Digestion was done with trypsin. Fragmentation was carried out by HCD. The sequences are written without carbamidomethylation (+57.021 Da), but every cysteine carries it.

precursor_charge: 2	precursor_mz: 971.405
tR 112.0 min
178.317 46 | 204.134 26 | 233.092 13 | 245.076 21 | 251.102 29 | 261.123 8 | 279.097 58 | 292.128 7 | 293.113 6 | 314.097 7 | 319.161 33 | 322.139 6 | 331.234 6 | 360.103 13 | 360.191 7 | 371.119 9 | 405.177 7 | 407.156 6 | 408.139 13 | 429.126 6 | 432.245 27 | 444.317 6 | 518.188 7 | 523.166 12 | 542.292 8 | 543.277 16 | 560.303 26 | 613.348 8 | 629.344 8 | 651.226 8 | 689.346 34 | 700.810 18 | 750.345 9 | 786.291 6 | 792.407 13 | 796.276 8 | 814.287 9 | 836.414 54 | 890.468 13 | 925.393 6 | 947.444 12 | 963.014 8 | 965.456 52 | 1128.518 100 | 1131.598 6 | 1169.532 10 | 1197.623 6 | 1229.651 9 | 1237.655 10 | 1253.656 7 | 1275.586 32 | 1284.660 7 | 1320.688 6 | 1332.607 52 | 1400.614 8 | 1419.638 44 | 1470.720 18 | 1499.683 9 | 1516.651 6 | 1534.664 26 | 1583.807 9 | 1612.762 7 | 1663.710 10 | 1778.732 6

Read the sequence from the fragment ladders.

From precursor m/z 971.405 and charge 2+, the neutral mass comes to 1940.795 Da.

From a start of water plus a proton (19.018), the y ions read from the C-terminal end:
y2 204.134: +185.116 = a gap that may be G + K (this step gives no order)
y3 319.161: +115.027 = D
y4 432.245: +113.084 = L/I
y5 560.303: +128.058 = Q
y6 689.346: +129.043 = E
y7 836.414: +147.068 = F
y8 965.456: +129.042 = E
y9 1128.518: +163.062 = Y
y10 1275.586: +147.068 = F
y11 1332.607: +57.021 = G
y12 1419.638: +87.031 = S
y13 1534.664: +115.026 = D
y14 1663.710: +129.046 = E
y15 1778.732: +115.022 = D
From: last y ion; to: whole peptide (MH+); difference: 163.07 = Y

b series read N-terminus first; origin at a proton (1.007):
b2 279.097: +278.090 = a gap that may be D + Y, or F + M, or M + M(+15.99) (this step gives no order)
b3 408.139: +129.042 = E
b4 523.166: +115.027 = D
b? 814.287: +291.121 = a gap that may be Q + Y (this step gives no order)

These singly charged ions give only part of the sequence: YDEDSGFYEFEQLD[gap 185.116]. Any L could be I.

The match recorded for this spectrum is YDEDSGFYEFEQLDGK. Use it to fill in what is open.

185.116: GK, 185.116 by calculation
Calculated mass 1940.795 Da; observed 1940.795 Da.

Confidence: 0.99
Fragment annotation: 204.134 -> y2; 245.076 -> internal DE; 251.102 -> a2; 279.097 -> b2; 292.128 -> internal SGF; 293.113 -> internal YE; 319.161 -> y3; 360.103 -> internal DED; 405.177 -> internal FEQ; 407.156 -> internal DSGF; 408.139 -> b3; 432.245 -> y4; 523.166 -> b4; 542.292 -> y5-H2O; 543.277 -> y5-NH3; 560.303 -> y5; 689.346 -> y6; 786.291 -> a7; 796.276 -> b7-H2O; 814.287 -> b7; 836.414 -> y7; 947.444 -> y8-H2O; 965.456 -> y8; 1128.518 -> y9; 1275.586 -> y10; 1332.607 -> y11; 1419.638 -> y12; 1516.651 -> y13-H2O; 1534.664 -> y13; 1663.710 -> y14; 1778.732 -> y15